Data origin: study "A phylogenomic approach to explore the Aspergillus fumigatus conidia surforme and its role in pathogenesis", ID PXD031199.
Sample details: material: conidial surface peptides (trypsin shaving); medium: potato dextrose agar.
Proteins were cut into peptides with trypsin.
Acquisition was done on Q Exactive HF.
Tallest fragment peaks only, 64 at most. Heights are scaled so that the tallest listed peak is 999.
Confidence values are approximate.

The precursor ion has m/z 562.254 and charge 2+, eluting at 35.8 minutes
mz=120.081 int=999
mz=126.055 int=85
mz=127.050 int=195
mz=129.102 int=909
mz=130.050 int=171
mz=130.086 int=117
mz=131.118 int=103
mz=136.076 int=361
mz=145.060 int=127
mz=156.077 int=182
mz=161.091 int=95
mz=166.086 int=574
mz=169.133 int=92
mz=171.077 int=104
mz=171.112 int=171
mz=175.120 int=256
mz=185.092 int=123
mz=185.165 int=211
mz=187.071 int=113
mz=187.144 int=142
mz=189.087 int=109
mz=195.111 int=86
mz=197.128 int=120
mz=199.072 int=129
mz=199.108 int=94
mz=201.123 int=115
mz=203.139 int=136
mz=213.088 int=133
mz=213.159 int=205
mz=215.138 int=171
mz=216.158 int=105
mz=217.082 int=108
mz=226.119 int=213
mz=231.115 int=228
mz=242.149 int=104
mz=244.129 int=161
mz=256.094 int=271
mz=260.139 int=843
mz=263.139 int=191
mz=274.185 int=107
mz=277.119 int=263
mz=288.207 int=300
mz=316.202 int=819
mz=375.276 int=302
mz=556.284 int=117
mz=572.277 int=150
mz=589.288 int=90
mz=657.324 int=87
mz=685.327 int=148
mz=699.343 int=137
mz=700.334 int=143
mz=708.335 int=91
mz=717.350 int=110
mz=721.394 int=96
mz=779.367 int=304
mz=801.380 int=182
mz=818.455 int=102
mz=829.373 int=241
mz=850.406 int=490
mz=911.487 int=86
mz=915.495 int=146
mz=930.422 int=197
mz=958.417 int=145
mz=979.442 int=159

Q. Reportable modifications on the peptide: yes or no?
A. The answer is no.

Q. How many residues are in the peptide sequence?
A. It contains 11 residues.

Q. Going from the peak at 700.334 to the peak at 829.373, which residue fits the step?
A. The residue matching the gap of 129.039 is glutamate (E), residue mass 129.043.

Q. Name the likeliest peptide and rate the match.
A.
1) GSEAARAGEEF (99%)

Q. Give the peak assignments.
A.
166.086,y1 +F
708.335,y6
779.367,y7 +A
850.406,y8 +A
979.442,y9 +E
145.060,b2 +GS
572.277,b6
700.334,b8 +AG
829.373,b9 +E
958.417,b10 +E
277.119,y2-H2O
127.050,b2-H2O
256.094,b3-H2O
801.380,a9
930.422,a10
120.081,F immonium